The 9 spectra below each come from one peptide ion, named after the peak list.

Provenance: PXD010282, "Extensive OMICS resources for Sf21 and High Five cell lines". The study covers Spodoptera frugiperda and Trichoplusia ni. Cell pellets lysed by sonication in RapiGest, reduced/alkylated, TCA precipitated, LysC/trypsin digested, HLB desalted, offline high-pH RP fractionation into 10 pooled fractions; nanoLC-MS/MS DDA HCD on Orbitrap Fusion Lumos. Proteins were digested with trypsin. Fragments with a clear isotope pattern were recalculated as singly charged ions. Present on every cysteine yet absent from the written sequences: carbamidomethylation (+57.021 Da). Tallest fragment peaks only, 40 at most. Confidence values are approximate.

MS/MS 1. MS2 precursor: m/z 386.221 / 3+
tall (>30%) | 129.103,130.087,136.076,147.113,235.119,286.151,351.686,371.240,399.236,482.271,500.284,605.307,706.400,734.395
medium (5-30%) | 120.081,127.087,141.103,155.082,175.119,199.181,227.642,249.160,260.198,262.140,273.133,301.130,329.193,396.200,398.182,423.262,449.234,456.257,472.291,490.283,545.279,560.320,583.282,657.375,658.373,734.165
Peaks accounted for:
147.113: y1 +K
260.198: y2 +L
423.262: y3 +Y
560.320: y4 +H
657.375: y5 +P
329.193: y5++
286.151: b2 +RE
399.236: b3 +L
500.284: b4 +T
734.395: b6 +PH
449.234: b7++ +Y
129.103: y1-H2O
130.087: y1-NH3
482.271: b4-H2O
371.240: a3
472.291: a4
706.400: a6
235.119: PH internal
273.133: HY-CO internal
301.130: HY internal
398.182: PHY internal
136.076: Y immonium
Peptide candidates: {"RELTPHYLK": 0.99}
Modified residues: none
Calculated monoisotopic mass: 1155.6400 Da
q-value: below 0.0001
Observed mass: 1155.641 Da
Residues whose order the peaks leave open: R1-E2

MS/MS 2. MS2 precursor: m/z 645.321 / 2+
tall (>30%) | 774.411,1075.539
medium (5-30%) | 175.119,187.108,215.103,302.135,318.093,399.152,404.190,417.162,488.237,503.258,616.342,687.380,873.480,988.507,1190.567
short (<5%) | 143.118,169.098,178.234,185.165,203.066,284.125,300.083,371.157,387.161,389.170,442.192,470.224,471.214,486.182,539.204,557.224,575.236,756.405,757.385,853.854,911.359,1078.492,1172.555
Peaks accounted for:
175.119: y1 +R
404.190: y3 +ND
503.258: y4 +V
616.342: y5 +I
687.380: y6 +A
774.411: y7 +S
873.480: y8 +V
988.507: y9 +D
1075.539: y10 +S
1190.567: y11 +D
215.103: b2 +VD
302.135: b3 +S
417.162: b4 +D
387.161: y3-NH3
756.405: y7-H2O
757.385: y7-NH3
1172.555: y11-H2O
284.125: b3-H2O
399.152: b4-H2O
187.108: a2
389.170: a4
203.066: DS internal
300.083: DSD-H2O internal
318.093: DSD internal
Peptide candidates: {"VDSDVSAIVNDR": 0.99}
Modified residues: none
Calculated monoisotopic mass: 1288.6259 Da
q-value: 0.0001
Source protein: E3 SUMO-protein ligase RanBP2-like (LOC113492734, A0A7E5VD10)
Observed mass: 1288.627 Da
Residues whose order the peaks leave open: N10-D11

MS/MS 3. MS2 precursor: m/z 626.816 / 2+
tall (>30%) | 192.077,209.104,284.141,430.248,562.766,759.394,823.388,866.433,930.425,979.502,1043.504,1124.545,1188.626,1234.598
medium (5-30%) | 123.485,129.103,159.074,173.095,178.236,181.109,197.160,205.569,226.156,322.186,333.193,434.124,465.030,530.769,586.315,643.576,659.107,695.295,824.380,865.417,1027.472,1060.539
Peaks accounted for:
333.193: y2 +WK
430.248: y3 +P
1027.472: y9
1124.545: y10 +P
562.766: y10++
226.156: b2 +KP
823.388: b8
129.103: y1-H2O
1060.539: y10-CH4SO
530.769: y10-CH4SO++
759.394: b8-CH4SO
Peptide candidates: {"KPGANM(+15.99)AHPWK": 0.90}
Modified residues: oxidation on M6
Calculated monoisotopic mass: 1251.6183 Da
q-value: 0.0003
Observed mass: 1251.617 Da
Residues whose order the peaks leave open: G3-H8, W10-K11

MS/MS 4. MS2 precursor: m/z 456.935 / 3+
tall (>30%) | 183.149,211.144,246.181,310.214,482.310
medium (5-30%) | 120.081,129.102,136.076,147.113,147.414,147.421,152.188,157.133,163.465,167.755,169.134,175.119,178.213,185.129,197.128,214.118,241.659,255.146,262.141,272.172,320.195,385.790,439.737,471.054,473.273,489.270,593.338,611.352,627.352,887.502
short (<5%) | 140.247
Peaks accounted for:
175.119: y1 +R
272.172: y2 +P
482.310: y4 +PL
241.659: y4++
611.352: y5 +E
185.129: b2 +AL
255.146: y2-NH3
593.338: y5-H2O
627.352: b6-H2O
157.133: a2
136.076: Y immonium
Peptide candidates: {"ALTPVYLEPLPR": 0.90}
Modified residues: none
Calculated monoisotopic mass: 1367.7813 Da
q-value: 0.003
Source protein: Nonsense-mediated mRNA decay factor SMG8 (LOC113493428, A0A7E5VFZ6)
Observed mass: 1367.783 Da
Residues whose order the peaks leave open: A1-L2, T3-L7, P9-L10

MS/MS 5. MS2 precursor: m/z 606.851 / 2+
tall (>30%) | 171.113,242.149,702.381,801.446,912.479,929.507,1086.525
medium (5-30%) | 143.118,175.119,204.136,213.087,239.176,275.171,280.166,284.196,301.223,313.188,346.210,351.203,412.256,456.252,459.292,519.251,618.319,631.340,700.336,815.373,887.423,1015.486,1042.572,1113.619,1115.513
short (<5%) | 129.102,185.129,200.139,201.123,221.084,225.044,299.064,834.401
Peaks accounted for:
204.136: y2 +GK
275.171: y3 +A
346.210: y4 +A
459.292: y5 +I
631.340: y7 +GD
702.381: y8 +A
801.446: y9 +V
929.507: y10 +Q
1042.572: y11 +I
1113.619: y12 +A
171.113: b2 +VA
284.196: b3 +I
412.256: b4 +Q
129.102: y1-H2O
912.479: y10-NH3
456.252: y10-H2O++
143.118: a2
185.129: AI internal
242.149: IQ internal
313.188: AIQ internal
Peptide candidates: {"VAIQVAGDIAAGK": 0.99}
Modified residues: none
Calculated monoisotopic mass: 1211.6874 Da
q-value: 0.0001
Source protein: Trifunctional enzyme subunit alpha, mitochondrial (LOC113493488, A0A7E5VG73)
Observed mass: 1211.687 Da
Residues whose order the peaks leave open: G7-D8, G12-K13

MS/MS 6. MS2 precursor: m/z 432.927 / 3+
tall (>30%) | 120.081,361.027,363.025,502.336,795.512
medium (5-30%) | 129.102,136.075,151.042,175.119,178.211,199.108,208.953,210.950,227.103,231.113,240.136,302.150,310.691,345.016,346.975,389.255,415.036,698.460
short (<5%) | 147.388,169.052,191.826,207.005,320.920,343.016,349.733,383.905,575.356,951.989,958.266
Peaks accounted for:
175.119: y1 +R
389.255: y3 +TL
502.336: y4 +L
698.460: y6 +PV
349.733: y6++
795.512: y7 +P
575.356: y10++ +PEK
383.905: y10+++
199.108: PE-CO internal
227.103: PE internal
120.081: F immonium
Peptide candidates: {"FPEKPPVLTLR": 0.99}
Modified residues: none
Calculated monoisotopic mass: 1295.7602 Da
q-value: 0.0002
Source protein: BRISC and BRCA1-A complex member 2 (LOC113495474, A0A7E5VP06)
Observed mass: 1295.759 Da
Residues whose order the peaks leave open: P2-K4, P6-V7, T9-L10

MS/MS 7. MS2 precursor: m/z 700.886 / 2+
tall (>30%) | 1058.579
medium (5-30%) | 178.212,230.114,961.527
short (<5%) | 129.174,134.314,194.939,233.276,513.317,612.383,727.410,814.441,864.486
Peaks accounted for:
513.317: y5
612.383: y6 +V
727.410: y7 +D
961.527: y9 +PH
1058.579: y10 +P
230.114: b2 +TQ
Peptide candidates: {"TQLPPHDVAPAVR": 0.99}
Modified residues: none
Calculated monoisotopic mass: 1399.7572 Da
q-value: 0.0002
Observed mass: 1399.757 Da
Residues whose order the peaks leave open: T1-Q2, P5-H6, A9-R13

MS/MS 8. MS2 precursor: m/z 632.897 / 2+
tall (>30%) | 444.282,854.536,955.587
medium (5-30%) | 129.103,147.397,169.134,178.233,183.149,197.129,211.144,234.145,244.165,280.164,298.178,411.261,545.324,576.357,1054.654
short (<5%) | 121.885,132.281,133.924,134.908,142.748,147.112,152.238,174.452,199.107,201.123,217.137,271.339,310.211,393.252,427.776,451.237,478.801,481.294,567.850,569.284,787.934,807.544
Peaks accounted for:
147.112: y1 +K
234.145: y2 +S
444.282: y4 +PI
545.324: y5 +T
854.536: y8 +PVL
427.776: y8++
955.587: y9 +T
1054.654: y10 +V
576.357: y11++ +P
211.144: b2 +LP
310.211: b3 +V
411.261: b4 +T
129.103: y1-H2O
567.850: y11-NH3++
393.252: b4-H2O
183.149: a2
169.134: PV-CO internal
197.129: PV internal
199.107: TP internal
201.123: VT internal
280.164: PVT-H2O internal
298.178: PVT internal
Peptide candidates: {"LPVTPVLTPISK": 0.99}
Modified residues: none
Calculated monoisotopic mass: 1263.7802 Da
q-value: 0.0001
Observed mass: 1263.779 Da
Residues whose order the peaks leave open: P5-L7, P9-I10

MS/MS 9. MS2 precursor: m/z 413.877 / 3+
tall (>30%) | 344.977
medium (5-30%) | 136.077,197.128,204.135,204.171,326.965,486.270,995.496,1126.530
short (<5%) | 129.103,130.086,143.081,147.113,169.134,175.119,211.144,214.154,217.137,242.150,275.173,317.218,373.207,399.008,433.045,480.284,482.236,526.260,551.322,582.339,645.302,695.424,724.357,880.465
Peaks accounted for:
175.119: y1 +R
482.236: y4 +YGS
724.357: y6 +EI
880.465: y7 +R
995.496: y8 +D
1126.530: y9 +M
645.302: b5
217.137: a2
136.077: Y immonium
Peptide candidates: {"LMDREIYGSR": 0.99}
Modified residues: none
Calculated monoisotopic mass: 1238.6078 Da
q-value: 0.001
Observed mass: 1238.609 Da
Residues whose order the peaks leave open: Y7-S9